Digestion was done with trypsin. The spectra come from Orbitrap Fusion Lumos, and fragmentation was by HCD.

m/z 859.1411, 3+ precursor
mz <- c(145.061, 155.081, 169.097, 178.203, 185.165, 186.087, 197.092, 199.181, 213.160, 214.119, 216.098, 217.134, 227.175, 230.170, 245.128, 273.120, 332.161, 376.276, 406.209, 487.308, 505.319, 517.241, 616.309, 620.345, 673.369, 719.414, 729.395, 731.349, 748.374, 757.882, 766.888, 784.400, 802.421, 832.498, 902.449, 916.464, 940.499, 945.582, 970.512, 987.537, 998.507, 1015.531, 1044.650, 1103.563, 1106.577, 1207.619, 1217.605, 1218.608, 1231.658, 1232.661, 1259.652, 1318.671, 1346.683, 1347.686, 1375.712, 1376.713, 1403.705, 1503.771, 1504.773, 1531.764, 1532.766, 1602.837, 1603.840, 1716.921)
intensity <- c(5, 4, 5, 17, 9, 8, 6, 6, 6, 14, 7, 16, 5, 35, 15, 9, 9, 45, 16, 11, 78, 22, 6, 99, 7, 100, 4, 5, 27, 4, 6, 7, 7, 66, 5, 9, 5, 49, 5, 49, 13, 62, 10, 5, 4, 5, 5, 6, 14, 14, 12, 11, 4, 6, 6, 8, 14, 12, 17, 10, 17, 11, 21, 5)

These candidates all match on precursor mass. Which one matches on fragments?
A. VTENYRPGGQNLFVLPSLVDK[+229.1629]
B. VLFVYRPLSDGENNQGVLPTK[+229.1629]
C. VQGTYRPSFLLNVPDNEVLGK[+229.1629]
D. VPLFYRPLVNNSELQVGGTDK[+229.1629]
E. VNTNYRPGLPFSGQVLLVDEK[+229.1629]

E. b and y ions that find a matching peak: 1 for A, 3 for B, 4 for C, 3 for D and 15 for E.

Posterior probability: 0.99
What each peak is: y4 (719.414), y3 (620.345), y2 (505.319), y5 (832.498), b9 (1015.531), y6 (945.582), a9 (987.537), y1 (376.276), intact tag (230.170), b6 (748.374), PFSGQ internal (517.241), a14 iso1 (1504.773), b14 iso1 (1532.766), PF-CO internal (217.134), PF internal (245.128), a11 iso1 (1232.661), b2 (214.119), a11 (1231.658), b13 (1403.705), b9-NH3 (998.507), b11 (1259.652), a14 (1503.771), y2-H2O (487.308), y7 (1044.650), b14 (1531.764), PFS internal (332.161), SGQ internal (273.120), VL-CO internal (185.165), a13 iso1 (1376.713), GQ internal (186.087), NT internal (216.098), VL internal (213.160), LL-CO internal (199.181), b12 iso1 (1347.686), a13 (1375.712), b2-NH3 (197.092), PFSGQV internal (616.309), SG internal (145.061), b6-NH3 (731.349), b8 (902.449), LL internal (227.175), PG internal (155.081), b12 (1346.683)